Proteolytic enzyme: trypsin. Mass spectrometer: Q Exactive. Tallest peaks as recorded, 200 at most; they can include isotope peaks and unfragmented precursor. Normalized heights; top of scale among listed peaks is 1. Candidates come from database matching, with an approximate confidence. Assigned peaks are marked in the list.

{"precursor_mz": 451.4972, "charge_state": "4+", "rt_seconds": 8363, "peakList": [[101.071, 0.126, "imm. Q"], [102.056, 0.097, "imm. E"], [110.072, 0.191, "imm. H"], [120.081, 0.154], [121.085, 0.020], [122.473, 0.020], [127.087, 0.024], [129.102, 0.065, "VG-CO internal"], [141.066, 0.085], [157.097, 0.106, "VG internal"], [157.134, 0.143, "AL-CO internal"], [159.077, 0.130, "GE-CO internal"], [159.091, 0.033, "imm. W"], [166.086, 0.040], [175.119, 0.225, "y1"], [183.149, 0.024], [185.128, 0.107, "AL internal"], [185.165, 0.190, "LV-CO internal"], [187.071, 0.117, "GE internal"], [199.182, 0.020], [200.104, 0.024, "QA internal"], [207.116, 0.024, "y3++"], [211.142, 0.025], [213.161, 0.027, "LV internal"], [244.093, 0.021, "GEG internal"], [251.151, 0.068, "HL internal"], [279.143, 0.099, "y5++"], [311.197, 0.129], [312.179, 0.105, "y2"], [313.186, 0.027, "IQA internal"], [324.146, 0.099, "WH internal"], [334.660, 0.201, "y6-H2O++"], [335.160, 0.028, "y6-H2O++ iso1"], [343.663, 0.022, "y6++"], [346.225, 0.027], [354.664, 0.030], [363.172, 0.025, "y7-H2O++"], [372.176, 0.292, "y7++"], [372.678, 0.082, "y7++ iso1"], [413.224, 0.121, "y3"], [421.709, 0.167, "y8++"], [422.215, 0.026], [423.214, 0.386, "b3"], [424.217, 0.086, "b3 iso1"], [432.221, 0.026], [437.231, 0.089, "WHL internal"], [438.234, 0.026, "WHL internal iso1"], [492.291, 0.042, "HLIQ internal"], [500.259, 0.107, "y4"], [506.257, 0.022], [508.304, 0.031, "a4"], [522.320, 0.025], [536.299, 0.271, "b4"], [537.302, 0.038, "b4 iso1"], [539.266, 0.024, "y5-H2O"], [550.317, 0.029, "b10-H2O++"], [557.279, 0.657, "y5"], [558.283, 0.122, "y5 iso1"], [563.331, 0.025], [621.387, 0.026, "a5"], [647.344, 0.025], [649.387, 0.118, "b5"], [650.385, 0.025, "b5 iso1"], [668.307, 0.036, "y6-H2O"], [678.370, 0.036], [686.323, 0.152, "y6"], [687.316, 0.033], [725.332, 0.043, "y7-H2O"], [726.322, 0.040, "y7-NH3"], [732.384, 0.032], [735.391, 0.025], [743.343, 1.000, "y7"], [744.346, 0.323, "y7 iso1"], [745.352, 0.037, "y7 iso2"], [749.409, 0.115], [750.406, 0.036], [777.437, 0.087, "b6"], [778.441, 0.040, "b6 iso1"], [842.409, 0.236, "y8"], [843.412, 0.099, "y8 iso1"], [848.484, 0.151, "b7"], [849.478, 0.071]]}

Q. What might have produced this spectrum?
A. VWHLIQALVGEGSTHR
Estimated confidence: 99%

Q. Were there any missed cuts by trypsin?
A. Missed cleavages: none.

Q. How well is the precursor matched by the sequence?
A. The error is +0.5 ppm relative to the theoretical m/z of 451.4970.